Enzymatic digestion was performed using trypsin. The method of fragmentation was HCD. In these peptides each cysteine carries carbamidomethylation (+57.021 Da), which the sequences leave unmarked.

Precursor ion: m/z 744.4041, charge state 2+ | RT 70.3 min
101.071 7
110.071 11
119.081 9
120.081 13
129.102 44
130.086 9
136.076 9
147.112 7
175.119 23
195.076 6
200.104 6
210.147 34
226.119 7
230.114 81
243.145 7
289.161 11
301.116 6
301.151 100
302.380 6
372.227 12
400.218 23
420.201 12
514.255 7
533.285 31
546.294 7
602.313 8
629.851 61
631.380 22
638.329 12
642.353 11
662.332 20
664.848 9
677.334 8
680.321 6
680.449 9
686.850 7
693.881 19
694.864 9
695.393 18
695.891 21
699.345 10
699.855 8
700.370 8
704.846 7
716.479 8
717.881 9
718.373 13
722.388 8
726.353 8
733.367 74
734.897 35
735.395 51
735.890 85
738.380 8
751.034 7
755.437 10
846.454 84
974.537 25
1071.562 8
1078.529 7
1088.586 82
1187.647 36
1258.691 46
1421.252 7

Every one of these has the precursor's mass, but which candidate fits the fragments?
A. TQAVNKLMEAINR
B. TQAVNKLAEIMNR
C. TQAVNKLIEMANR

Option: B; peptide: TQAVNKLAEIMNR. Matches (b and y ions) = 16 for A, 19 for B and 16 for C.

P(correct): 99%
Annotated peaks: y1 = 175.119 | y2 = 289.161 | y3 = 420.201 | y4 = 533.285 | y5 = 662.332 | y6 = 733.367 | y7 = 846.454 | y8 = 974.537 | y9 = 1088.586 | y10 = 1187.647 | y11 = 1258.691 | y11++ = 629.851 | y12++ = 693.881 | b2 = 230.114 | b3 = 301.151 | b4 = 400.218 | b5 = 514.255 | b6 = 642.353 | b7 = 755.437 | y9-NH3 = 1071.562 | prec-H2O++ = 735.395 | prec-NH3++ = 735.890 | QA internal = 200.104 | NK internal = 243.145 | imm Q = 101.071